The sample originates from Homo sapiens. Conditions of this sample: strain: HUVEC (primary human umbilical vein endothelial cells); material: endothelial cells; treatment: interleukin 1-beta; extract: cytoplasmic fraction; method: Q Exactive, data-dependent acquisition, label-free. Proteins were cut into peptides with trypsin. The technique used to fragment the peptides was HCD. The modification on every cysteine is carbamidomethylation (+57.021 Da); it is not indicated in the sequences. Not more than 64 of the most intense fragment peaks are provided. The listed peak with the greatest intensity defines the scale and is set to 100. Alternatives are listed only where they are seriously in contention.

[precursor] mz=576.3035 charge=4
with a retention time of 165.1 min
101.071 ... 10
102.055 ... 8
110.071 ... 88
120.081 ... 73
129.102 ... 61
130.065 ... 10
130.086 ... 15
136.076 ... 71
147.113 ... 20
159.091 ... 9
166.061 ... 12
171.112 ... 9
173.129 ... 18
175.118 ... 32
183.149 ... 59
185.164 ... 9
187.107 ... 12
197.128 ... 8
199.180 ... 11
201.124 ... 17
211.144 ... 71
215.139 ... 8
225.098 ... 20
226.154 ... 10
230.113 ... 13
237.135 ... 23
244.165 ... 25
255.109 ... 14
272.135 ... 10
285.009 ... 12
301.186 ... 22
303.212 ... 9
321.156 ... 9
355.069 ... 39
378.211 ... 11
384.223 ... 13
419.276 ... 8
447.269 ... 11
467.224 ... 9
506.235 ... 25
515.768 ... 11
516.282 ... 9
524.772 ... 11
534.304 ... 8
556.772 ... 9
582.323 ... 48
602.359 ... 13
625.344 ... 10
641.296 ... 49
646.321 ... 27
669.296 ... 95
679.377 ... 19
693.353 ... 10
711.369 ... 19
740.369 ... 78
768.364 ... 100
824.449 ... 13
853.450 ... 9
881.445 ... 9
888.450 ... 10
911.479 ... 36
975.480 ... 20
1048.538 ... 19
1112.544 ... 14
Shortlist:
1) DRFSYVLPLVHSLEPTM[Oxidation]GPK (prob. 99%)
Molecular formula: C105H164N26O30S | Mass error: +0.9 ppm | Organism: Homo sapiens | Order not fixed by the main ion series: D1-R2, F3-S4, P8-V10, L13-E14, P15-M17
Annotation:
102.055 → immonium E
110.071 → immonium H
120.081 → immonium F
129.102 → y(1)-18
130.086 → y(1)-17
136.076 → immonium Y
147.113 → y(1)
173.129 → int SL-28
183.149 → int LP-28
201.124 → int SL
211.144 → int LP
225.098 → int HS
226.154 → y(2)-18
237.135 → int VH
244.165 → y(2)
255.109 → b(2)-17
272.135 → b(2)
301.186 → y(3)
384.223 → y(4)-64
447.269 → int PLVH
467.224 → int HSLE
506.235 → b(4)
524.772 → y(10)-64^2
534.304 → int PLVHS
556.772 → y(10)^2
582.323 → y(6)-64
646.321 → y(6)
669.296 → b(5)
679.377 → y(13)-64^2
711.369 → y(13)^2
740.369 → a(6)
768.364 → b(6)
824.449 → y(8)-64
853.450 → a(7)
881.445 → b(7)
888.450 → y(8)
911.479 → y(9)-64
975.480 → y(9)
1048.538 → y(10)-64
1112.544 → y(10)